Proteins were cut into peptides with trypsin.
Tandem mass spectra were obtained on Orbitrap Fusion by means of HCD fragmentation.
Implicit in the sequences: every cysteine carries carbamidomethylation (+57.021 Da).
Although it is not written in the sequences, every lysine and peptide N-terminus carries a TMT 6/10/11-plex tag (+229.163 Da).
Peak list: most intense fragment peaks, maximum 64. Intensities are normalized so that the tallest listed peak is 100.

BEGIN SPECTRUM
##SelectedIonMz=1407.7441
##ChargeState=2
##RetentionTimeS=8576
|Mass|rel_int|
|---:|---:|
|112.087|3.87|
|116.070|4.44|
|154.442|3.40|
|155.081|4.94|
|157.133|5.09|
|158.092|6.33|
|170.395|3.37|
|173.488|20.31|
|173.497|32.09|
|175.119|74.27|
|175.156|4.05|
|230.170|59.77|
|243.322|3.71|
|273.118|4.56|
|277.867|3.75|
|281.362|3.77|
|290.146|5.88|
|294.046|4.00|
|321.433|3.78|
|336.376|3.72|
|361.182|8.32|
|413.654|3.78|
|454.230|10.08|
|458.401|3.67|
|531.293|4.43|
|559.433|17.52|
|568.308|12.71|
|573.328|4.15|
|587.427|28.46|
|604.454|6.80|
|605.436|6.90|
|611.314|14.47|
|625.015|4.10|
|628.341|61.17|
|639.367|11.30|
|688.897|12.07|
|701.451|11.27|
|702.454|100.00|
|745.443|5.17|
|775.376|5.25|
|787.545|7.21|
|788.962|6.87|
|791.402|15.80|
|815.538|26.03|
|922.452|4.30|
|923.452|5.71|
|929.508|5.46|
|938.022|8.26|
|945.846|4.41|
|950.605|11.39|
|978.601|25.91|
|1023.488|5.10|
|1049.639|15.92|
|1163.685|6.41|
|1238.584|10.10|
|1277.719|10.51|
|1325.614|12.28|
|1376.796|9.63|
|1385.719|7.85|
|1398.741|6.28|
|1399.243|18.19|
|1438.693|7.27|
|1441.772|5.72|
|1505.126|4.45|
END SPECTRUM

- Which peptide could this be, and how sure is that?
  KDLYANNVLSGGTTMYPGIADR
Reliability: 0.99

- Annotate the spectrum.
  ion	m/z
y1 +R	175.12
y2 +D	290.15
y3 +A	361.18
y5 +GI	531.29
y6 +P	628.34
y7 +Y	791.40
y8 +M	922.45
y9 +T	1023.49
y12 +GGT	1238.58
y13 +S	1325.61
y14 +L	1438.69
b1 +K	587.43
b2 +D	702.45
b3 +L	815.54
b4 +Y	978.60
b5 +A	1049.64
b6 +N	1163.69
b7 +N	1277.72
b8 +V	1376.80
y1-NH3	158.09
y2-NH3	273.12
y6-NH3	611.31
b14-H2O²⁺	938.02
a1	559.43
a3	787.55
a4	950.61
precursor-H2O²⁺	1398.74
precursor-NH3²⁺	1399.24
int PG	155.08
int PGIAD	454.23
imm. R-NH3	112.09
tag ion	230.17

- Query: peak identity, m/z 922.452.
  The peak at m/z 922.452 is y8: the last 8 residues (MYPGIADR), charge 1+.

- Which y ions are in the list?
  y1, y2, y3, y5, y6, y7, y8, y9, y12, y13 and y14.

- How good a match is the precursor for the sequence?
  m/z calculated: 1407.7467. Resulting error: -1.8 ppm.